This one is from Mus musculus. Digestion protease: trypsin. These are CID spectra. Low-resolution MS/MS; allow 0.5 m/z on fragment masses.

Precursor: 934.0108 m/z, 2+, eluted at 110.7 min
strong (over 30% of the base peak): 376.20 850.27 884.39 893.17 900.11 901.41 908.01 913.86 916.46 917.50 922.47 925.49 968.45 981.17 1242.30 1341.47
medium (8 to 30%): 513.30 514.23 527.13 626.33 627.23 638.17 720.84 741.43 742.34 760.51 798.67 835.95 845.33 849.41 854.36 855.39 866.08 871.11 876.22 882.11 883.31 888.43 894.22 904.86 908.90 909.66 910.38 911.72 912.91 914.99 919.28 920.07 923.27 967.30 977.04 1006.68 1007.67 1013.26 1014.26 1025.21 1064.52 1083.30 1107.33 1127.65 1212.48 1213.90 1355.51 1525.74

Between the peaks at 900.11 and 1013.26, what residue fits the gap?
The gap equals 113.15 and corresponds to leucine or isoleucine (L/I), which has a residue mass of 113.08.

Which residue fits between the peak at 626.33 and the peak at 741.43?
Gap 115.10: aspartate (D), residue mass 115.03.

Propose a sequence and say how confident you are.
[TMT6plex]-LGILDLLDEEC[Trioxidation]K[TMT6plex]
Confidence: strong

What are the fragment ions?
900.11 -> y5; 376.20 -> y1; 854.36 -> b6; 527.13 -> y2; 1013.26 -> y6; 626.33 -> b4; 967.30 -> b7; 1064.52 -> b8-H2O; 513.30 -> b3; 638.17 -> y3-H2O; 741.43 -> b5; 882.11 -> y5-H2O

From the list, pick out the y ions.
y1, y2, y5 and y6.